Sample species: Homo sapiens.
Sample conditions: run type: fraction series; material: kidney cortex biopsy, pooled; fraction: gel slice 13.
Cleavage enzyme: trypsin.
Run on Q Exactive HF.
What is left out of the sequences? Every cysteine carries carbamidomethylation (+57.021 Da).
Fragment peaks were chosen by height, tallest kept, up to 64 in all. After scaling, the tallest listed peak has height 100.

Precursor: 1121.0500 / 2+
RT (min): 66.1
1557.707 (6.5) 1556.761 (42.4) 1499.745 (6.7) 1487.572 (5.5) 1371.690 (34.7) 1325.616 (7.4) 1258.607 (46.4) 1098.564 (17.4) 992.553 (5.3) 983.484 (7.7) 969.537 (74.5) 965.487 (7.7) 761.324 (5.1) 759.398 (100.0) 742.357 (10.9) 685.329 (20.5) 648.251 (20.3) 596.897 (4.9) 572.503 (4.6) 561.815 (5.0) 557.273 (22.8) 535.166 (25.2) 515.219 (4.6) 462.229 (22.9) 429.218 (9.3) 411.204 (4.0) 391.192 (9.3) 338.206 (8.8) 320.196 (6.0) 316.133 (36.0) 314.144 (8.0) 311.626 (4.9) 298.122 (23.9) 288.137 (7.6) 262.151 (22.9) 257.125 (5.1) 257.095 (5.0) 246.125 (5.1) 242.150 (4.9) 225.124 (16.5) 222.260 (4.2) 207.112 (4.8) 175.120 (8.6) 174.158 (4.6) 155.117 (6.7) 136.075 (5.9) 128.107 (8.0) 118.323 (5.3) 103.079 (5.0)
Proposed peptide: [Acetyl]-LCLQQGQLCEPLPSLAESR - favoured, 80%; or another sequence or form - outside chance, 20%
Precursor neutral mass: 2240.085 Da
Peak identities:
  175.12 y1+
  262.15 y2+
  391.19 y3+
  462.23 y4+
  759.40 y7+
  969.54 y9+
  1098.56 y10+
  1258.61 y11+
  1371.69 y12+
  1499.75 y13+
  1556.76 y14+
  316.13 b2+
  429.22 b3+
  557.27 b4+
  685.33 b5+
  742.36 b6+
  983.48 b8+
  298.12 b2-H2O+
  411.20 b3-H2O+
  965.49 b8-H2O+
  128.11 a1+
  288.14 a2+
  242.15 int. LQ
  257.13 int. QQ
  314.14 int. QQG